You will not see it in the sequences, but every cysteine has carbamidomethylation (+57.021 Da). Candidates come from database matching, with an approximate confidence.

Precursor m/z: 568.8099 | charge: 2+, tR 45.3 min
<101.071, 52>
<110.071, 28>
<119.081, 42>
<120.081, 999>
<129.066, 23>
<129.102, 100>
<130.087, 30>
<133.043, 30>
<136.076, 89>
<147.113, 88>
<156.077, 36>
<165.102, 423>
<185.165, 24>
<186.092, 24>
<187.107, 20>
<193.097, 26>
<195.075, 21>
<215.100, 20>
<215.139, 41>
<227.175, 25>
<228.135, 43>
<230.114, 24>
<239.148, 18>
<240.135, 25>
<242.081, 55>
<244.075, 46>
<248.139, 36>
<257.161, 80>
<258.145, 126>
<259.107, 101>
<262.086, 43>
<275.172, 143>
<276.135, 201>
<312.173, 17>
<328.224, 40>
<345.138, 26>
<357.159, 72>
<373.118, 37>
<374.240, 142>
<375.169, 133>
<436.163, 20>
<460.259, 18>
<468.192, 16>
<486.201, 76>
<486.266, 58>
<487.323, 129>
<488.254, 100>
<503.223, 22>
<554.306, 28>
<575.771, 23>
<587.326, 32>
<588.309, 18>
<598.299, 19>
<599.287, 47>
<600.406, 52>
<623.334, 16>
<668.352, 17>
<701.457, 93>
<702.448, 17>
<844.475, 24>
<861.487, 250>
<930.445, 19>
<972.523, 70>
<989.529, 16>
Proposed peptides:
#1 FQCTLLVQK	0.99
Modified residues: only the fixed ones; Elemental formula: C51H85N13O14S; Backbone bonds with an ion: 7 of 8; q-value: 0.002; From protein: Serine-repeat antigen protein 6 (SERA6, Q9TY96); Termini: one end was not made by the enzyme; Order not fixed by the main ion series: F1-Q2
Annotation:
y1+ 147.113
y2+ 275.172
y3+ 374.240
y4+ 487.323
y5+ 600.406
y6+ 701.457
y7+ 861.487
b2+ 276.135
b3+ 436.163
y1-H2O+ 129.102
y1-NH3+ 130.087
y2-H2O+ 257.161
y2-NH3+ 258.145
y8-NH3+ 972.523
y8-H2O++ 486.266
b2-NH3+ 259.107
a2+ 248.139
int(TL) 215.139
int(LL) 227.175
int(VQ) 228.135
int(CT-H2O) 244.075
int(CT) 262.086
int(TLL) 328.224
int(CTL-H2O) 357.159
int(CTL) 375.169
int(CTLL) 488.254
immonium Q 101.071
immonium F 120.081
immonium C(cam) 133.043

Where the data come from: Taxon: Plasmodium falciparum 3D7. The sample: material: schizonts (in human erythrocytes); extract: anti-HA immunoprecipitate, SDS-PAGE gel band; fraction: gel band A. Digested with trypsin. The measurements used Orbitrap Fusion Lumos as the mass spectrometer and HCD for fragmentation.